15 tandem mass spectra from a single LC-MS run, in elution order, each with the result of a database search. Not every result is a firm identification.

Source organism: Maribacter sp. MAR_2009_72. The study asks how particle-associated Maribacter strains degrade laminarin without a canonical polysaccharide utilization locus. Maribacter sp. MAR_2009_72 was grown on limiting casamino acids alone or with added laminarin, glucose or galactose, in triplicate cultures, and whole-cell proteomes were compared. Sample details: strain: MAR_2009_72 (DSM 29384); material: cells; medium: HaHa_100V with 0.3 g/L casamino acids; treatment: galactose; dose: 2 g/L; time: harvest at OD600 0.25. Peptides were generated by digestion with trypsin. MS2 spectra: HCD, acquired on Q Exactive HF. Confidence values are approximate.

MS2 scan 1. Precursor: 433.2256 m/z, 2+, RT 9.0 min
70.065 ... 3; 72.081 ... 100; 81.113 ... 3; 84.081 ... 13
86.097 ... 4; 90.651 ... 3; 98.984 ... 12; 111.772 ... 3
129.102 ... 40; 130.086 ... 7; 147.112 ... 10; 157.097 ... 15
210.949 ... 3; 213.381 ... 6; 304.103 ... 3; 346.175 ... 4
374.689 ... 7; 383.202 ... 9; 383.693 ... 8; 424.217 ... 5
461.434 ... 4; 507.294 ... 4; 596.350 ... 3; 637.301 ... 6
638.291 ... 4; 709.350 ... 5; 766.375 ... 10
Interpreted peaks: 72.08 imm. V, 84.08 imm. K-NH3, 129.10 a2, 130.09 y1-NH3, 147.11 y1, 157.10 b2, 346.18 y6-H2O++, 374.69 y7-H2O++, 383.69 y7++, 424.22 parent-H2O++, 507.29 y4, 709.35 y6, 766.38 y7
Sequences that fit: {"VGSDMTKK": 0.75}

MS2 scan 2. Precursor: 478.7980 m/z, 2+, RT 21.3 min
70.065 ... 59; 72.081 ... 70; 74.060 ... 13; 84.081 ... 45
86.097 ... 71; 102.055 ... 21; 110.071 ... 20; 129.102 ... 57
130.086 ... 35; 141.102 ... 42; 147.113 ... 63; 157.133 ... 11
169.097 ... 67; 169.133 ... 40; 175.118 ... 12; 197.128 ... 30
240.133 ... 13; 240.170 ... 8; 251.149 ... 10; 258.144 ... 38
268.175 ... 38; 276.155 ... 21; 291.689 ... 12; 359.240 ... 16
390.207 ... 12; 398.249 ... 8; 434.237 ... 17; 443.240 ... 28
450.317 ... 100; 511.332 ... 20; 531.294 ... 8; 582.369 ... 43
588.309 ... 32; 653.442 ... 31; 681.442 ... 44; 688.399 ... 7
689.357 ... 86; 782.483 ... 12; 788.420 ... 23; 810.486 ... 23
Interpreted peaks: 72.08 imm. V, 84.08 imm. K-NH3, 86.10 imm. L/I, 102.06 imm. E, 129.10 y1-H2O, 130.09 y1-NH3, 147.11 y1, 258.14 y2-H2O, 276.16 y2, 291.69 b5++, 398.25 b3, 511.33 b4, 582.37 b5, 653.44 a6, 681.44 b6, 782.48 y7-H2O, 810.49 b7
Sequences that fit: {"RIQIAVEK": 0.85}
Looks chimeric with: APVTGGDAIR, 2+, precursor 478.76. Ions: 169.10 b2, 175.12 y1, 359.24 y3, 588.31 y6, 689.36 y7, 788.42 y8

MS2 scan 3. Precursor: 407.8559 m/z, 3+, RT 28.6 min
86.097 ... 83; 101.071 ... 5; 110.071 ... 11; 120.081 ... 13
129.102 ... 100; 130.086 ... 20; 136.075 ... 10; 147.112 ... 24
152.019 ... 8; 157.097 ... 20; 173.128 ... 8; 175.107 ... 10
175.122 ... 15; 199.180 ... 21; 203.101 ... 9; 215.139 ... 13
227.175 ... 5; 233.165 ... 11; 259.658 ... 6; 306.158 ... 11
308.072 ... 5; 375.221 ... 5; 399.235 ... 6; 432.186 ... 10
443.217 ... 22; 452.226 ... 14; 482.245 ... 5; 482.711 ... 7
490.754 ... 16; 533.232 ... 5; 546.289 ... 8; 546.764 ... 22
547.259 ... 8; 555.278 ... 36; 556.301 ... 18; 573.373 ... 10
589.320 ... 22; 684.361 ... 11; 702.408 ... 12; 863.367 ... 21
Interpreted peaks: none made
Sequences that fit: no confident match

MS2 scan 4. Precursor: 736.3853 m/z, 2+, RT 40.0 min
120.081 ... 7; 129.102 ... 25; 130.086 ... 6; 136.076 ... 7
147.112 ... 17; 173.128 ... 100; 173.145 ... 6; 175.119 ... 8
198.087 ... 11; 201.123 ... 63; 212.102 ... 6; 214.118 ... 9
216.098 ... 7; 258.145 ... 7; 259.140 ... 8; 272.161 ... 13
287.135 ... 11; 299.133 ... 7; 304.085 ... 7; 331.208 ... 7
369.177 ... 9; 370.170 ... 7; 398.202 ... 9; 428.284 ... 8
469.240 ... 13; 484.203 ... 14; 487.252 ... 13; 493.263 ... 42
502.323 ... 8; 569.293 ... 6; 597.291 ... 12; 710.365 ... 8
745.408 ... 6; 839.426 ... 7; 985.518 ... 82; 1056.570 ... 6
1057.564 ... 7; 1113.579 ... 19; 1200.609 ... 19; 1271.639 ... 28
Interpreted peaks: none made
Sequences that fit: unassigned

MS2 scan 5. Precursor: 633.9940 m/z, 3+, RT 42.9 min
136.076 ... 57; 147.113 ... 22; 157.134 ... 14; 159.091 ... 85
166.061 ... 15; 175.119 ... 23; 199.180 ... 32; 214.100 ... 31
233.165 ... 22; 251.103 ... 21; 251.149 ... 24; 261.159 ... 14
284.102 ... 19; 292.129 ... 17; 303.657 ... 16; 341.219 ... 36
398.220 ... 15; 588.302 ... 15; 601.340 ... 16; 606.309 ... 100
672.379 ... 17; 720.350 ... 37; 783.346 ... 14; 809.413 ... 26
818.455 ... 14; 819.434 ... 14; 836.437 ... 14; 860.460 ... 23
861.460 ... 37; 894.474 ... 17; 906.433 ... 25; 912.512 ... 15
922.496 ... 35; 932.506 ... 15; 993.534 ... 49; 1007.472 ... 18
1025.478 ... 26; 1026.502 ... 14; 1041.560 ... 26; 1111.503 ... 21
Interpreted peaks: none made
Sequences that fit: none found

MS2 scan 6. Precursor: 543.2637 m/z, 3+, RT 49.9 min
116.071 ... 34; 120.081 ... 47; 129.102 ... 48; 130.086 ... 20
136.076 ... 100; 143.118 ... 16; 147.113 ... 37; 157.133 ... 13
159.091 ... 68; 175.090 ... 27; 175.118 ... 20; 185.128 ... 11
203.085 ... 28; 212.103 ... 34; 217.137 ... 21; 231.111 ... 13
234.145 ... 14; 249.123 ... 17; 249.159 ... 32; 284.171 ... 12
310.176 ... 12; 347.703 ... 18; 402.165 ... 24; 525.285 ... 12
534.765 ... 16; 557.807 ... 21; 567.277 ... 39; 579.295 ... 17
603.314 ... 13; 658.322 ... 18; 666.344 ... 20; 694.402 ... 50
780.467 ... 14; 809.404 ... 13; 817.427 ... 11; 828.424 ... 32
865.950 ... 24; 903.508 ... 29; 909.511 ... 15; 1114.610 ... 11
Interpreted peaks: none made
Sequences that fit: none found

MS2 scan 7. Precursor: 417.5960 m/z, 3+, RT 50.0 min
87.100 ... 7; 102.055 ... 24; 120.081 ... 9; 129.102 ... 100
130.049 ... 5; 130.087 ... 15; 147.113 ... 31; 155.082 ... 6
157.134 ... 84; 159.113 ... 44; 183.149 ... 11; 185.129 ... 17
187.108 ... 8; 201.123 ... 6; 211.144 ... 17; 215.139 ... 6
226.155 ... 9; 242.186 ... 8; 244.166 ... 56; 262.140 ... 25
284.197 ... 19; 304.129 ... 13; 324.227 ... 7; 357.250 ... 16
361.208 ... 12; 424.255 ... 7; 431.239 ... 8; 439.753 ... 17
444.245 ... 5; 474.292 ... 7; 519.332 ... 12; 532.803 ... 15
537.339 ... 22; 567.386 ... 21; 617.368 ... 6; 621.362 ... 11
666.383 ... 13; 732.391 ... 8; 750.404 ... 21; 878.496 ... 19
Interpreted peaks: 102.06 a1, 129.10 y1-H2O, 130.09 y1-NH3, 147.11 y1, 226.16 y2-H2O, 244.17 y2, 284.20 y5++, 324.23 int. PLL, 357.25 y3, 424.26 b4-H2O, 537.34 b5-H2O, 567.39 y5, 666.38 b6-H2O
Sequences that fit: {"EALKLEPLLPK": 0.90}
Looks chimeric with: ALSVKEFLVDK, 3+, precursor 416.91. Ions: 185.13 b2, 262.14 y2, 361.21 y3, 474.29 y4, 621.36 y5, 750.40 y6, 878.50 y7

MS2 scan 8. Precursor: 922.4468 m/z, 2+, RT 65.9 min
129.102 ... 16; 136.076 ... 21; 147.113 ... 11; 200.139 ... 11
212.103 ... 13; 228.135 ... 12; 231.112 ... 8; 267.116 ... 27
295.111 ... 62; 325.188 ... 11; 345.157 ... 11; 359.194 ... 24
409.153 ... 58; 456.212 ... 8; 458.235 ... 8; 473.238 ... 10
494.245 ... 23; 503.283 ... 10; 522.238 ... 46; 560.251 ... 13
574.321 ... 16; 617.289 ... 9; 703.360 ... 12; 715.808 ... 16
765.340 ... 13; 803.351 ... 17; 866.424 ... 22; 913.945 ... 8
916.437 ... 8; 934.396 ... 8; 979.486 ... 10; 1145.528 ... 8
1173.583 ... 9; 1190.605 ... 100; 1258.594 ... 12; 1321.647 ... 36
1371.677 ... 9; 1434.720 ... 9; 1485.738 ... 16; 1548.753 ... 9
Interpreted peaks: 129.10 y1-H2O, 136.08 imm. Y, 147.11 y1, 200.14 int. NI-CO, 212.10 int. PN, 228.14 int. NI, 231.11 b2-CH4SO, 267.12 a2, 295.11 b2, 325.19 int. PNI, 345.16 b3-CH4SO, 409.15 b3, 494.25 a4, 503.28 y4, 522.24 b4, 574.32 y5, 617.29 int. PNIYE, 703.36 y6, 866.42 y7, 1173.58 y10-NH3, 1190.61 y10, 1321.65 y11, 1434.72 y12
Sequences that fit: {"M(ox)FNIMPNIYEADLQK via the M+1 peak": 0.90}

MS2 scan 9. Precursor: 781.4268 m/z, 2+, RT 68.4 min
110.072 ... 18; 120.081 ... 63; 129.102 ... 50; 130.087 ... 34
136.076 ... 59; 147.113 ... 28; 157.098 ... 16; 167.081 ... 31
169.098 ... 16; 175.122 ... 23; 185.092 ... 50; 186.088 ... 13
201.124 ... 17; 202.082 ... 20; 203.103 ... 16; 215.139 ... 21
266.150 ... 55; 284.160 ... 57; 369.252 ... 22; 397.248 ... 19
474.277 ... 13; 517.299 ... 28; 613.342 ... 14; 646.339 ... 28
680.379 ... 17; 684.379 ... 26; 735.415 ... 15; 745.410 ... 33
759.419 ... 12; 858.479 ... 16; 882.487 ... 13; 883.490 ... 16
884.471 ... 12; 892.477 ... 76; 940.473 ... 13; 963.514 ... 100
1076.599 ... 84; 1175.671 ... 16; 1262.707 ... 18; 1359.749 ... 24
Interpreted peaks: none made
Sequences that fit: no peptide assigned

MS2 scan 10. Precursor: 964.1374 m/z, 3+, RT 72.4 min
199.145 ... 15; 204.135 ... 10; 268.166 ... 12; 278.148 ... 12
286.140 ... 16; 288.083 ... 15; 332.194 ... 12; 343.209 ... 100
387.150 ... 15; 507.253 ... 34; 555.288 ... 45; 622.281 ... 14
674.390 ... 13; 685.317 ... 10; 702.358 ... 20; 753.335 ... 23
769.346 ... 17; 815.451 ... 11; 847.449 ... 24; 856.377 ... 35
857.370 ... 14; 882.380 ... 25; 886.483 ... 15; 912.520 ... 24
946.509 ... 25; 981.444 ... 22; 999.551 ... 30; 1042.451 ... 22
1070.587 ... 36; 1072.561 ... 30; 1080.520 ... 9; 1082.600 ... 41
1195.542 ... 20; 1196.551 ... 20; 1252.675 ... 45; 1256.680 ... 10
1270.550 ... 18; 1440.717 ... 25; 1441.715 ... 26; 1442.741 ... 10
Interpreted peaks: 204.14 y2, 332.19 y3, 685.32 b8-H2O, 912.52 y8, 999.55 y9, 1070.59 y10
Sequences that fit: {"DATGSVTAVTAEDFNGGNIASPEQLIQGK": 0.60}
Looks chimeric with: EGVITVEEAKGTDTYVDVVEGMQFDR, 3+, precursor 963.13. Ions: 286.14 b3, 753.34 y6, 882.38 y7, 981.44 y8, 1080.52 y9, 1195.54 y10

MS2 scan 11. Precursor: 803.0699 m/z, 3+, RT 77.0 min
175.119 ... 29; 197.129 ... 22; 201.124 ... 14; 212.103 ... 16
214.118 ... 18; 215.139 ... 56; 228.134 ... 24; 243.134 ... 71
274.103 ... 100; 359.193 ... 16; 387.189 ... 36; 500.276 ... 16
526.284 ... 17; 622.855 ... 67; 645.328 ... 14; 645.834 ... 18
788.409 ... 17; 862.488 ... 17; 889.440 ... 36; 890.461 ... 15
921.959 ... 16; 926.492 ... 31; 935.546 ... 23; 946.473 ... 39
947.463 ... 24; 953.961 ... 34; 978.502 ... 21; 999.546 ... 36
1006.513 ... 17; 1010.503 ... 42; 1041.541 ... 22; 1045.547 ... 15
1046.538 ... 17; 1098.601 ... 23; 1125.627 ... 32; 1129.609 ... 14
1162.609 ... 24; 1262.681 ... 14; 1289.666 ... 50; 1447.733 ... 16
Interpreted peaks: none made
Sequences that fit: no peptide assigned

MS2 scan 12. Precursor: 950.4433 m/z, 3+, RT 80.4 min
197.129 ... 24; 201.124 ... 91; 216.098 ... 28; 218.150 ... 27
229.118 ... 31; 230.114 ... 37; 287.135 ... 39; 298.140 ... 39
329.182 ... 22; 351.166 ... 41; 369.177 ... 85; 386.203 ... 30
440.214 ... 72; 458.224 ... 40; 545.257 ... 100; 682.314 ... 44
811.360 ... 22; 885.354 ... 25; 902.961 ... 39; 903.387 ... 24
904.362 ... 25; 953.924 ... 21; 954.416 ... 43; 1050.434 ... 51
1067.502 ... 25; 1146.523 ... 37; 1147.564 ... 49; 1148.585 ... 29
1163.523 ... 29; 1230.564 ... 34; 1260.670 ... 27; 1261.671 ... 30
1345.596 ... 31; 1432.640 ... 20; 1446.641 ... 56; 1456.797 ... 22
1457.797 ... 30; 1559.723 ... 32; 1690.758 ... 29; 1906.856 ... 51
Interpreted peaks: 201.12 a2, 218.15 y2, 229.12 b2, 287.14 int. SQA, 298.14 b3-H2O, 329.18 int. LTN, 386.20 int. AVSQ, 545.26 y5, 682.31 y6, 811.36 y7
Sequences that fit: {"EVSSAVSQAVSEMLTNYLEEHPDDAK": 0.60}

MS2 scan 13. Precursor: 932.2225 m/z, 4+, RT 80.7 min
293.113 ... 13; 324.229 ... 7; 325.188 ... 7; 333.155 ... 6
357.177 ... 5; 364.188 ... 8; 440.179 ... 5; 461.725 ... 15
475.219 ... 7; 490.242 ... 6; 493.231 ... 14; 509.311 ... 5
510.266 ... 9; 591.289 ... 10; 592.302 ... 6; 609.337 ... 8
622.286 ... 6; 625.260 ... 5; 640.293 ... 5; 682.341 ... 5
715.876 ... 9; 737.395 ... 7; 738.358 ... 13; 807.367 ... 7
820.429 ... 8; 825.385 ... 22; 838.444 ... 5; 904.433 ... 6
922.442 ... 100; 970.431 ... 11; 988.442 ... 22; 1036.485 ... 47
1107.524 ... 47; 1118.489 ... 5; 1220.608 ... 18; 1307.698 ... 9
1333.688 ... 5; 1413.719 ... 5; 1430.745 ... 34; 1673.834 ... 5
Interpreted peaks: none made
Sequences that fit: no confident match

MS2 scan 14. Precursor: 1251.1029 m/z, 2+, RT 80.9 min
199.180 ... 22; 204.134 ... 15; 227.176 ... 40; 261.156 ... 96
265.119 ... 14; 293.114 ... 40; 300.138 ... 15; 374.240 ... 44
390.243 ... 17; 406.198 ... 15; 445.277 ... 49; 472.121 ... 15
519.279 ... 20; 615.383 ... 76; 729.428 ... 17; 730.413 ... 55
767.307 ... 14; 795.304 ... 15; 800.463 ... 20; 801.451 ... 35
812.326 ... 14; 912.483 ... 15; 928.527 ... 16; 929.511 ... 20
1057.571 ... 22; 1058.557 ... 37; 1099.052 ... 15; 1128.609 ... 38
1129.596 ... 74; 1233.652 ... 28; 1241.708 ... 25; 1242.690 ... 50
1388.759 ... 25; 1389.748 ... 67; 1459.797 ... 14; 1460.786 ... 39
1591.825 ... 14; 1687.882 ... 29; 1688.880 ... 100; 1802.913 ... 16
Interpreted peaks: none made
Sequences that fit: not identified

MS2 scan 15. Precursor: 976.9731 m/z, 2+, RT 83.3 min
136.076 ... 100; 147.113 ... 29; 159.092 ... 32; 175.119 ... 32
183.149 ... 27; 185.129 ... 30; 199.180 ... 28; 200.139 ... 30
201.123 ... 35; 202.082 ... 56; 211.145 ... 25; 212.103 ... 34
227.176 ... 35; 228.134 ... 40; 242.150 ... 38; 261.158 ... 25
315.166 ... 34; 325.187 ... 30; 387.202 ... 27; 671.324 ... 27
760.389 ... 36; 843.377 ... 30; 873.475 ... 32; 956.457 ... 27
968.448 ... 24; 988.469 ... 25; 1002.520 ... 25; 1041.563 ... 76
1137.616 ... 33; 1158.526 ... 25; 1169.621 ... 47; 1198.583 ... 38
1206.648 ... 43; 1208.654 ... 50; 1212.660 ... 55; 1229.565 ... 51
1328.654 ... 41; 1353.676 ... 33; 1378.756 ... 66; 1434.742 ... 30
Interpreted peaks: none made
Sequences that fit: unidentified